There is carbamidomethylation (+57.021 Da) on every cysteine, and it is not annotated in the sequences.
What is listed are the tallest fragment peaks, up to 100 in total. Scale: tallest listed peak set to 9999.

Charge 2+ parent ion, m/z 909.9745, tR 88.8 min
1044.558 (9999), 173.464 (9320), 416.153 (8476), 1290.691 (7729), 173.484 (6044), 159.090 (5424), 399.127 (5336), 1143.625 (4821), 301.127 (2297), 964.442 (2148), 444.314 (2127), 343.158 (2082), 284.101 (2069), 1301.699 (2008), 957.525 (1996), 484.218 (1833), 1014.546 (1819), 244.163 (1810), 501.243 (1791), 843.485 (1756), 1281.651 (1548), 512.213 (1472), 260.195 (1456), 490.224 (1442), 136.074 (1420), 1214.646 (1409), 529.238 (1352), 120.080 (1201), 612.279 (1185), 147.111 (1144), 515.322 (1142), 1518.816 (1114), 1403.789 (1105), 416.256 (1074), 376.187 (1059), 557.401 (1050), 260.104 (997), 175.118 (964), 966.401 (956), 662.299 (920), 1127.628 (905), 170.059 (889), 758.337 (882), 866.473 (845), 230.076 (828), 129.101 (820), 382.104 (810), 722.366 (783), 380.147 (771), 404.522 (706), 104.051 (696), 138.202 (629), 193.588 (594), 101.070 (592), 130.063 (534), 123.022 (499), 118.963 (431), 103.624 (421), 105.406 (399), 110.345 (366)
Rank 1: WNDIFVSNGNDIALIK
Confidence in the match: almost certain
Modified residues: none
Molecular formula: C83H127N21O25
Precursor error: +1.8 ppm
Measured neutral mass: 1817.934 Da
Order not shown by the fragments: W1-N2, G9-D11, A13-L14
Peaks accounted for:
  147.111 y1
  260.195 y2
  444.314 y4
  557.401 y5
  843.485 y8
  957.525 y9
  1044.558 y10
  1143.625 y11
  1290.691 y12
  1403.789 y13
  1518.816 y14
  301.127 b2
  416.153 b3
  529.238 b4
  129.101 y1-H2O
  284.101 b2-NH3
  399.127 b3-NH3
  512.213 b4-NH3
  758.337 b6-NH3
  501.243 a4
  230.076 int(ND)
  343.158 int(NDI)
  490.224 int(NDIF)
  120.080 immonium F
  159.090 immonium W

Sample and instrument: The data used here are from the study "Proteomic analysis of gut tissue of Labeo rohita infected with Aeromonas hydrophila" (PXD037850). In terms of species, the sample is from Labeo rohita. The sample: material: intestine tissue; treatment: vehicle (PBS injection); time: 48 hours post infection. Proteins were digested with trypsin. MS instrument: Orbitrap Fusion | fragmentation: HCD.